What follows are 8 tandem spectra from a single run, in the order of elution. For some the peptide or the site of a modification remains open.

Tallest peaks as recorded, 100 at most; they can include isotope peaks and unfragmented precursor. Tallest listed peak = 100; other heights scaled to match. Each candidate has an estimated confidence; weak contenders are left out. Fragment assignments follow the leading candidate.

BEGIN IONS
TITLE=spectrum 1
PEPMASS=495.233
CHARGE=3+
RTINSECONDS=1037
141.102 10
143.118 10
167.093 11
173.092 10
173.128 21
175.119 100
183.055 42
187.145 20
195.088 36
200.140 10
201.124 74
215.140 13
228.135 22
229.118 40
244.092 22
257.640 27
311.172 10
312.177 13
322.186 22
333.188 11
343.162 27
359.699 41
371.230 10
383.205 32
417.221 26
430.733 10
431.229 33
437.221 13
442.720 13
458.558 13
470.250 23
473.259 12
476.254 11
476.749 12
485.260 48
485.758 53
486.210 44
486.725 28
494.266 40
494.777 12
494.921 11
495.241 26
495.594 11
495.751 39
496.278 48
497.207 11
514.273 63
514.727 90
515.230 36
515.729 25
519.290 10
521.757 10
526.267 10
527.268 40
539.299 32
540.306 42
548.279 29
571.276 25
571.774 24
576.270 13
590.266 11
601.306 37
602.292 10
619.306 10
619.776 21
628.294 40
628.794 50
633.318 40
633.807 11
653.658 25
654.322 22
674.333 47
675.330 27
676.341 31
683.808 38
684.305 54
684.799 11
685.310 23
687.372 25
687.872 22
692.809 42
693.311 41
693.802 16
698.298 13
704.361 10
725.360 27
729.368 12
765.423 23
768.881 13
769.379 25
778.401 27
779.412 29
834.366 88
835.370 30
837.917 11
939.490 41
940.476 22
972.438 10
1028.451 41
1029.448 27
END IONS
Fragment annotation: {"175.119": "y1+", "333.188": "y3+", "470.250": "y4+", "527.268": "y5+", "674.333": "y6+", "834.366": "y7+", "486.210": "y8++", "1028.451": "y9+", "514.727": "y9++", "571.276": "y10++", "628.294": "y11++", "692.809": "y12++", "229.118": "b2+", "343.162": "b3+", "619.776": "b11++", "683.808": "y12-H2O++", "684.305": "y12-NH3++", "201.124": "a2+", "515.230": "y9++ isotope", "515.729": "y9++ 2nd isotope", "571.774": "y10++ isotope", "628.794": "y11++ isotope", "675.330": "y6+ isotope", "693.311": "y12++ isotope", "835.370": "y7+ isotope", "1029.448": "y9+ isotope"}
Proposed peptides: {"VQ[+0.9840]NIGHC[+57.0215]FGHSAR": "strong, 90%", "VQN[+0.9840]IGHC[+57.0215]FGHSAR": "very weak, 10%"}
Molecular formula: C62H94N22O19S
Protein match: tRNA (34-2'-O)-methyltransferase regulator WDR6 (WDR6, Q9NNW5)
Residues whose order the peaks leave open: none
Probable co-eluting peptide: TQHGPSPTVHPIQSPQNR/4 at m/z 496.00, with y3+ 417.221, y4+ 514.273, y5+ 601.306, y6+ 729.368

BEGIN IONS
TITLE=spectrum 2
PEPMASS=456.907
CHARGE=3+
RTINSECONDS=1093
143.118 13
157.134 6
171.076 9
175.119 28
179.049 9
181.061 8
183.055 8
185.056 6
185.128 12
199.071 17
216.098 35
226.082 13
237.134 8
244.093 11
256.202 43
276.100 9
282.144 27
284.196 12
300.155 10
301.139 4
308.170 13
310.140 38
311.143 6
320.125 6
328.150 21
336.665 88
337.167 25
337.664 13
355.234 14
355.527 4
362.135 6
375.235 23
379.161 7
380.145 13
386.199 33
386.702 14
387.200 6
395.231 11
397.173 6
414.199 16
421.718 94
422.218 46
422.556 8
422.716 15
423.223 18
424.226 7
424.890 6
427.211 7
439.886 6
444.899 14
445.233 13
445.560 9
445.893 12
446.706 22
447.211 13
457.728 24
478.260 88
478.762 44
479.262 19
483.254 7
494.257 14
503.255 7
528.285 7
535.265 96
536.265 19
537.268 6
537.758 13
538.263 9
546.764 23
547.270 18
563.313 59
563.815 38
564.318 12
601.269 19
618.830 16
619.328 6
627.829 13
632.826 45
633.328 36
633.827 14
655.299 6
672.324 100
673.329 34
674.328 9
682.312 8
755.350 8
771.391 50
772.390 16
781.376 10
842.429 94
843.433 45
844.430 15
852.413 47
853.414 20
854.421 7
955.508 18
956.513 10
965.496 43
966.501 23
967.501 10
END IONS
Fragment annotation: {"175.119": "y1+", "375.235": "y3+", "535.265": "y4+", "672.324": "y5+", "336.665": "y5++", "771.391": "y6+", "386.199": "y6++", "842.429": "y7+", "421.718": "y7++", "955.508": "y8+", "478.260": "y8++", "563.313": "y9++", "627.829": "y10++", "244.093": "b2+", "414.199": "b3+", "655.299": "y5-NH3+", "328.150": "y5-NH3++", "618.830": "y10-H2O++", "226.082": "b2-H2O+", "397.173": "b3-NH3+", "216.098": "a2+", "157.134": "internal IA-CO", "185.128": "internal IA", "237.134": "internal VH", "256.202": "internal K[+42.0106]I-CO", "282.144": "internal EK[+42.0106]-H2O", "284.196": "internal K[+42.0106]I", "300.155": "internal EK[+42.0106]", "308.170": "internal AVH", "355.234": "internal K[+42.0106]IA", "143.118": "K(ac) immonium", "337.167": "y5++ isotope", "386.702": "y6++ isotope", "422.218": "y7++ isotope", "422.716": "y7++ 2nd isotope", "478.762": "y8++ isotope", "479.262": "y8++ 2nd isotope", "536.265": "y4+ isotope", "537.268": "y4+ 2nd isotope", "563.815": "y9++ isotope", "564.318": "y9++ 2nd isotope", "619.328": "y10-H2O++ isotope", "673.329": "y5+ isotope", "674.328": "y5+ 2nd isotope", "772.390": "y6+ isotope", "843.433": "y7+ isotope", "844.430": "y7+ 2nd isotope", "956.513": "y8+ isotope"}
Proposed peptides: {"NEK[+42.0106]IAVHC[+57.0215]TVR": "very strong, 98%"}
Molecular formula: C57H97N19O18S
Protein match: Large ribosomal subunit protein uL5 (RPL11, P62913)
Residues whose order the peaks leave open: T9-V10

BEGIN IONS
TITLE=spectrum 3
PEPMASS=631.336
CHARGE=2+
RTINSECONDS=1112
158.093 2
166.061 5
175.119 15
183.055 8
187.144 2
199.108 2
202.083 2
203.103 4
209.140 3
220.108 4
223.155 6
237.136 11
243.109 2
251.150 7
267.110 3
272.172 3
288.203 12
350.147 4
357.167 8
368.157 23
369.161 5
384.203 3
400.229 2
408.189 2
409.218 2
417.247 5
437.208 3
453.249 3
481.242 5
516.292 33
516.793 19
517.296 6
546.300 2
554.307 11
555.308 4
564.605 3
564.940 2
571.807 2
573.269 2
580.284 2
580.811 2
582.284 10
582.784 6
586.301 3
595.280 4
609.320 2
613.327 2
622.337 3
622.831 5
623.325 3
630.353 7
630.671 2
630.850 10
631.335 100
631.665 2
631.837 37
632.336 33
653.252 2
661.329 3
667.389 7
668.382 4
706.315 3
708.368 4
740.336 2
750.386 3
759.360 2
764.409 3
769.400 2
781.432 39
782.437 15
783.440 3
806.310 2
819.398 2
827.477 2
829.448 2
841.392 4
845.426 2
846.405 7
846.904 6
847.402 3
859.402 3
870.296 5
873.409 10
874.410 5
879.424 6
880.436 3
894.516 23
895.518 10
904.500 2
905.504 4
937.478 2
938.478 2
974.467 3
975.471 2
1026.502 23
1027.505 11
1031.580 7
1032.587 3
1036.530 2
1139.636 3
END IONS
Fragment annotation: {"175.119": "y1+", "288.203": "y2+", "417.247": "y3+", "554.307": "y4+", "667.389": "y5+", "781.432": "y6+", "894.516": "y7+", "1031.580": "y8+", "516.292": "y8++", "580.811": "y9++", "368.157": "b3+", "481.242": "b4+", "595.280": "b5+", "708.368": "b6+", "845.426": "b7+", "974.467": "b8+", "158.093": "y1-NH3+", "764.409": "y6-NH3+", "571.807": "y9-H2O++", "350.147": "b3-H2O+", "203.103": "a2+", "453.249": "a4+", "622.337": "p-H2O++", "631.335": "p++", "223.155": "internal HI-CO", "251.150": "internal HI", "267.110": "internal EH", "369.161": "b3+ isotope", "516.793": "y8++ isotope", "517.296": "y8++ 2nd isotope", "555.308": "y4+ isotope", "631.837": "p++ isotope", "632.336": "p++ 2nd isotope", "782.437": "y6+ isotope", "783.440": "y6+ 2nd isotope", "895.518": "y7+ isotope", "975.471": "b8+ isotope", "1032.587": "y8+ isotope"}
Proposed peptides: {"TEHINIHQ[+0.9840]LR": "very strong, 99%"}
Molecular formula: C54H88N18O17
Protein match: Hematopoietic lineage cell-specific protein (HCLS1, P14317)
Residues whose order the peaks leave open: none

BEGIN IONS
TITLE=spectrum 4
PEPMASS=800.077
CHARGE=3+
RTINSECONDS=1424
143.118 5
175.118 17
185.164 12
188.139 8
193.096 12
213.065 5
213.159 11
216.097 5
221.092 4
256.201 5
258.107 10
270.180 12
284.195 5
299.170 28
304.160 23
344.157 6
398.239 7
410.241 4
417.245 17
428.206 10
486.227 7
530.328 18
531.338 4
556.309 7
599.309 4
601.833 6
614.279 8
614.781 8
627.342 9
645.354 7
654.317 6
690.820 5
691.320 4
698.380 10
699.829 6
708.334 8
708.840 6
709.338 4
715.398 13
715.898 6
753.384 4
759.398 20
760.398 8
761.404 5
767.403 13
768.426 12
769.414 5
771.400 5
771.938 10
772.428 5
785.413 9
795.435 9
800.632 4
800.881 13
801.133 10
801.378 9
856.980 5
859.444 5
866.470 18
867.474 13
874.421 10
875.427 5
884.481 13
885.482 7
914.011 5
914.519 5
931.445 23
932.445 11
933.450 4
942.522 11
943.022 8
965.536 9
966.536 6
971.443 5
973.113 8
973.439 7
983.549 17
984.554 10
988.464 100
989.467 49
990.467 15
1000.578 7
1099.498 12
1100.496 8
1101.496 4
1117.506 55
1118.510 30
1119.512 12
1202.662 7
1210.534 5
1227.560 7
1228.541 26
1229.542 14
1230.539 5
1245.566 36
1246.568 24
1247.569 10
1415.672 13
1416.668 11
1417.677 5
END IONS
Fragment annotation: {"175.118": "y1+", "304.160": "y2+", "417.245": "y3+", "530.328": "y4+", "645.354": "y5+", "759.398": "y6+", "874.421": "y7+", "931.445": "y8+", "988.464": "y9+", "1117.506": "y10+", "1245.566": "y11+", "1415.672": "y12+", "708.334": "y12++", "213.159": "b2+", "556.309": "b5+", "627.342": "b6+", "698.380": "b7+", "785.413": "b8+", "884.481": "b9+", "983.549": "b10+", "971.443": "y9-NH3+", "486.227": "y9-NH3++", "1099.498": "y10-H2O+", "1227.560": "y11-H2O+", "1228.541": "y11-NH3+", "614.279": "y11-H2O++", "699.829": "y12-NH3++", "410.241": "b4-H2O+", "767.403": "b8-H2O+", "866.470": "b9-H2O+", "965.536": "b10-H2O+", "185.164": "a2+", "216.097": "internal SQ", "258.107": "internal QE", "270.180": "internal VK[+42.0106]", "299.170": "internal K[+42.0106]Q", "344.157": "internal SQQ", "398.239": "internal VK[+42.0106]Q", "143.118": "K(ac) immonium", "614.781": "y11-H2O++ isotope", "708.840": "y12++ isotope", "709.338": "y12++ 2nd isotope", "760.398": "y6+ isotope", "761.404": "y6+ 2nd isotope", "867.474": "b9-H2O+ isotope", "875.427": "y7+ isotope", "885.482": "b9+ isotope", "932.445": "y8+ isotope", "933.450": "y8+ 2nd isotope", "966.536": "b10-H2O+ isotope", "984.554": "b10+ isotope", "989.467": "y9+ isotope", "990.467": "y9+ 2nd isotope", "1100.496": "y10-H2O+ isotope", "1101.496": "y10-H2O+ 2nd isotope", "1118.510": "y10+ isotope", "1119.512": "y10+ 2nd isotope", "1229.542": "y11-NH3+ isotope", "1230.539": "y11-NH3+ 2nd isotope", "1246.568": "y11+ isotope", "1247.569": "y11+ 2nd isotope", "1416.668": "y12+ isotope", "1417.677": "y12+ 2nd isotope"}
Proposed peptides: {"VLSQQAASVVK[+42.0106]QEGGDNDLIER": "very strong, 99%"}
Molecular formula: C100H168N30O38
Protein match: Adenylosuccinate lyase (ADSL, P30566)
Residues whose order the peaks leave open: V1-L2, S3-Q5

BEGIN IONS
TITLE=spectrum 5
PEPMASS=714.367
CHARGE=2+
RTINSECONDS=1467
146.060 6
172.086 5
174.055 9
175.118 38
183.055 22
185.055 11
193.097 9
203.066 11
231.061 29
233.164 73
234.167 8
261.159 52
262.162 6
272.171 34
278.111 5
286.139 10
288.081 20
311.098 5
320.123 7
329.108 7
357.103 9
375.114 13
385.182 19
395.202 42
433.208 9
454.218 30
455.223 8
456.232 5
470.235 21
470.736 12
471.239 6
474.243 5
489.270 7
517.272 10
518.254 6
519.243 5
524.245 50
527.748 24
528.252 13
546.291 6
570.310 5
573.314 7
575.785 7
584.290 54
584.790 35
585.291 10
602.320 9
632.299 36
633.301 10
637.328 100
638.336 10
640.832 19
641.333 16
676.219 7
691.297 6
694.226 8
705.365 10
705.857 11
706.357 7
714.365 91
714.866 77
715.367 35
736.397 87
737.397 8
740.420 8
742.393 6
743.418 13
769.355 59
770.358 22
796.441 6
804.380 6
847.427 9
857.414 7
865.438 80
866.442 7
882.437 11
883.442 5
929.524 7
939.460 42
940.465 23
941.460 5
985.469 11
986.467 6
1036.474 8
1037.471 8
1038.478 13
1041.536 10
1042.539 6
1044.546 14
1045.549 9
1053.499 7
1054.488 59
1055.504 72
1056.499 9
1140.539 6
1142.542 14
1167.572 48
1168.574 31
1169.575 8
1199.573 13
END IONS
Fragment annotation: {"175.118": "y1+", "518.254": "y4+", "632.299": "y5+", "769.355": "y6+", "385.182": "y6++", "882.437": "y7+", "939.460": "y8+", "470.235": "y8++", "1054.488": "y9+", "527.748": "y9++", "1167.572": "y10+", "584.290": "y10++", "640.832": "y11++", "261.159": "b2+", "489.270": "b4+", "546.291": "b5+", "433.208": "y7-NH3++", "1036.474": "y9-H2O+", "233.164": "a2+", "705.365": "p-H2O++", "705.857": "p-NH3++", "714.365": "p++", "286.139": "internal LDG", "234.167": "a2+ isotope", "262.162": "b2+ isotope", "470.736": "y8++ isotope", "471.239": "y8++ 2nd isotope", "528.252": "y9++ isotope", "584.790": "y10++ isotope", "585.291": "y10++ 2nd isotope", "633.301": "y5+ isotope", "641.333": "y11++ isotope", "706.357": "p-NH3++ isotope", "714.866": "p++ isotope", "715.367": "p++ 2nd isotope", "770.358": "y6+ isotope", "883.442": "y7+ isotope", "940.465": "y8+ isotope", "941.460": "y8+ 2nd isotope", "1037.471": "y9-H2O+ isotope", "1168.574": "y10+ isotope", "1169.575": "y10+ 2nd isotope"}
Proposed peptides: {"FLLDGLHNEVN[+0.9840]R": "moderate, 65%", "FLLDGLHN[+0.9840]EVNR": "very weak, 35%"}
Protein match: Ubiquitin carboxyl-terminal hydrolase 2 (USP2, O75604)

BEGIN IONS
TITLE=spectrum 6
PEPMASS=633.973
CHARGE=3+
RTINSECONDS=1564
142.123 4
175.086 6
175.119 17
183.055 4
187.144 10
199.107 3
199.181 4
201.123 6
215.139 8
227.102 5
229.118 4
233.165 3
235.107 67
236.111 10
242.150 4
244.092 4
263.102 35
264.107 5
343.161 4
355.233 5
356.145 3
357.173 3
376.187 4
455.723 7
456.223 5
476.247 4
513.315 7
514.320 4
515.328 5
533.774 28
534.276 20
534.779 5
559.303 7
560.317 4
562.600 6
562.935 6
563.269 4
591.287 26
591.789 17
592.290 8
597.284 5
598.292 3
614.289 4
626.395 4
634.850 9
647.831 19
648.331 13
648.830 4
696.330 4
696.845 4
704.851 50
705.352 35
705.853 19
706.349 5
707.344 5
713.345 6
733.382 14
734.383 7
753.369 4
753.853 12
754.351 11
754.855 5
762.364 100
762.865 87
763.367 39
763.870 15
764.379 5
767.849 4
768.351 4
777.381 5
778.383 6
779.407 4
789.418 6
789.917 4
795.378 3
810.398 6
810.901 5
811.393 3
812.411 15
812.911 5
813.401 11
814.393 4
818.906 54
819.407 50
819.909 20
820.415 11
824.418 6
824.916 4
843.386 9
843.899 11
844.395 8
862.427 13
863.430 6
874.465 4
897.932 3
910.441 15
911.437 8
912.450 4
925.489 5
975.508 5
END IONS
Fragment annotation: {"175.119": "y1+", "910.441": "y8+", "455.723": "y8++", "533.774": "y9++", "591.287": "y10++", "647.831": "y11++", "704.851": "y12++", "762.364": "y13++", "818.906": "y14++", "263.102": "b2+", "376.187": "b3+", "795.378": "y7-H2O+", "753.853": "y13-NH3++", "810.398": "y14-NH3++", "235.107": "a2+", "201.123": "internal ID-CO", "229.118": "internal ID", "343.161": "internal IDN", "236.111": "a2+ isotope", "264.107": "b2+ isotope", "456.223": "y8++ isotope", "534.276": "y9++ isotope", "534.779": "y9++ 2nd isotope", "591.789": "y10++ isotope", "592.290": "y10++ 2nd isotope", "648.331": "y11++ isotope", "648.830": "y11++ 2nd isotope", "705.352": "y12++ isotope", "705.853": "y12++ 2nd isotope", "706.349": "y12++ 3rd isotope", "754.351": "y13-NH3++ isotope", "754.855": "y13-NH3++ 2nd isotope", "762.865": "y13++ isotope", "763.367": "y13++ 2nd isotope", "763.870": "y13++ 3rd isotope", "810.901": "y14-NH3++ isotope", "819.407": "y14++ isotope", "819.909": "y14++ 2nd isotope", "820.415": "y14++ 3rd isotope", "911.437": "y8+ isotope"}
Proposed peptides: {"DFIDNLDRPPGSSYFR picked at isotope +1": "strong, 90%"}
Molecular formula: C85H123N23O27
Protein match: Rab-like protein 6 (RABL6, Q3YEC7)
Residues whose order the peaks leave open: D1-F2, P9-F15

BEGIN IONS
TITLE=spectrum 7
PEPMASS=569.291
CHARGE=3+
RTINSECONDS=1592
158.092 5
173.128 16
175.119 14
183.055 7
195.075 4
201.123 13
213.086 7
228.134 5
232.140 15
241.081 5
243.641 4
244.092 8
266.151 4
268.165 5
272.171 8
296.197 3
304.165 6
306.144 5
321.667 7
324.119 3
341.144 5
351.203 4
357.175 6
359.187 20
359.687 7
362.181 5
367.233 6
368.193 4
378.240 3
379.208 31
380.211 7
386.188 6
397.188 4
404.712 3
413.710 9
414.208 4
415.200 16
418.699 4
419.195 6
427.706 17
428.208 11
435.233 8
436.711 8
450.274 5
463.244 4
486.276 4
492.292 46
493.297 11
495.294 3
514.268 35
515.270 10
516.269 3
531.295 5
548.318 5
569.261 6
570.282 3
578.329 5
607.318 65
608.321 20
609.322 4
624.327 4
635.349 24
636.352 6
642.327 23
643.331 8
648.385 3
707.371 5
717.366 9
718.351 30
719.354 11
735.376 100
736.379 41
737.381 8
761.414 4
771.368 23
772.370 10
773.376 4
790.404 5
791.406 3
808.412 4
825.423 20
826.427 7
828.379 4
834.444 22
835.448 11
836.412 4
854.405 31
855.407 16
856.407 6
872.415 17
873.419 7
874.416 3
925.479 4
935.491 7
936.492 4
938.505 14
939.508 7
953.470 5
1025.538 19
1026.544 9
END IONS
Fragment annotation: {"175.119": "y1+", "232.140": "y2+", "379.208": "y3+", "492.292": "y4+", "607.318": "y5+", "304.165": "y5++", "735.376": "y6+", "368.193": "y6++", "834.444": "y7+", "935.491": "y8+", "158.092": "y1-NH3+", "362.181": "y3-NH3+", "717.366": "y6-H2O+", "718.351": "y6-NH3+", "359.187": "y6-H2O++", "173.128": "internal TV-CO", "201.123": "internal TV", "228.134": "internal VQ", "244.092": "internal QD", "357.175": "internal QDL", "359.687": "y6-H2O++ isotope", "380.211": "y3+ isotope", "493.297": "y4+ isotope", "608.321": "y5+ isotope", "609.322": "y5+ 2nd isotope", "719.354": "y6-NH3+ isotope", "736.379": "y6+ isotope", "737.381": "y6+ 2nd isotope", "835.448": "y7+ isotope", "936.492": "y8+ isotope"}
Proposed peptides: {"[+43.0058]-M[+15.9949]PKVQQTVQDLFGR": "strong, 90%"}
Molecular formula: C73H120N22O23S
Protein match: Stress-70 protein, mitochondrial (HSPA9, P38646)
Residues whose order the peaks leave open: M1-Q6

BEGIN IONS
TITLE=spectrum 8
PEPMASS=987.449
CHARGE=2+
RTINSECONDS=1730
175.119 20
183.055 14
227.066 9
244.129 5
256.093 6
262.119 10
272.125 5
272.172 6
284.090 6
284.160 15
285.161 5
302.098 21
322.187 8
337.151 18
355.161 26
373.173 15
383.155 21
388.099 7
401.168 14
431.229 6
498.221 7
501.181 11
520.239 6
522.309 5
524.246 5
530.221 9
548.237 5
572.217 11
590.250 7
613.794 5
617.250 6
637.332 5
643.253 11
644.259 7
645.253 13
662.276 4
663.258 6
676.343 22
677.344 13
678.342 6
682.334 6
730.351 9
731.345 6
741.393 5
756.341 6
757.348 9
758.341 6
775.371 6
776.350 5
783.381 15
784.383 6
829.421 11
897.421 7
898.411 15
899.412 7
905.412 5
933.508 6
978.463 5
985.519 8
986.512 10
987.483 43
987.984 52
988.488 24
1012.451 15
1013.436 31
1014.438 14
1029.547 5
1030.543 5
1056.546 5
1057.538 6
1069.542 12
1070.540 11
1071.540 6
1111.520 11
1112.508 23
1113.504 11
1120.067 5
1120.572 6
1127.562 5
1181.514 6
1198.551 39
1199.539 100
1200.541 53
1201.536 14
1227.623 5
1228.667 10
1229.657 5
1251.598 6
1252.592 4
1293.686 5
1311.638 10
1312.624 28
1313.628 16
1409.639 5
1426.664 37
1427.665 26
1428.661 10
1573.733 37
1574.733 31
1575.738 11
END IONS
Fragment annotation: {"175.119": "y1+", "322.187": "y2+", "522.309": "y4+", "682.334": "y5+", "783.381": "y6+", "898.411": "y7+", "1013.436": "y8+", "1112.508": "y9+", "1199.539": "y10+", "1312.624": "y11+", "1426.664": "y12+", "1573.733": "y13+", "302.098": "b3+", "401.168": "b4+", "548.237": "b5+", "662.276": "b6+", "775.371": "b7+", "498.221": "y8-H2O++", "1181.514": "y10-H2O+", "1409.639": "y12-NH3+", "227.066": "b2-H2O+", "284.090": "b3-H2O+", "383.155": "b4-H2O+", "530.221": "b5-H2O+", "645.253": "b6-NH3+", "757.348": "b7-H2O+", "758.341": "b7-NH3+", "373.173": "a4+", "520.239": "a5+", "262.119": "internal FN", "272.125": "internal DGV", "784.383": "y6+ isotope", "899.412": "y7+ isotope", "1014.438": "y8+ isotope", "1113.504": "y9+ isotope", "1200.541": "y10+ isotope", "1201.536": "y10+ 2nd isotope", "1313.628": "y11+ isotope", "1427.665": "y12+ isotope", "1428.661": "y12+ 2nd isotope", "1574.733": "y13+ isotope", "1575.738": "y13+ 2nd isotope"}
Proposed peptides: {"EDGVFNISVDN[+0.9840]TC[+57.0215]SLFR": "very strong, 99%"}
Molecular formula: C84H128N22O31S
Protein match: GMP synthase [glutamine-hydrolyzing] (GMPS, P49915)
Residues whose order the peaks leave open: E1-G3, S14-L15

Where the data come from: The specimen is from Homo sapiens. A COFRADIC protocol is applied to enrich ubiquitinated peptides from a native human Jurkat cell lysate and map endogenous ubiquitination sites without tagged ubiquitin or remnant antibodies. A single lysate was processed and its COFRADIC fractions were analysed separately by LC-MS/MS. Protein amino groups acetylated, ubiquitin removed by USP2 catalytic core, freed lysine amines chemically tagged; ubiquitinated peptides isolated by COFRADIC fractionation; LC-MS/MS on Q Exactive. Sample details: run type: fraction series; strain: Jurkat; material: cell lysate; extract: ubiquitinated peptides (COFRADIC enrichment); method: Q Exactive. Proteolysis: trypsin. Fragmentation: HCD.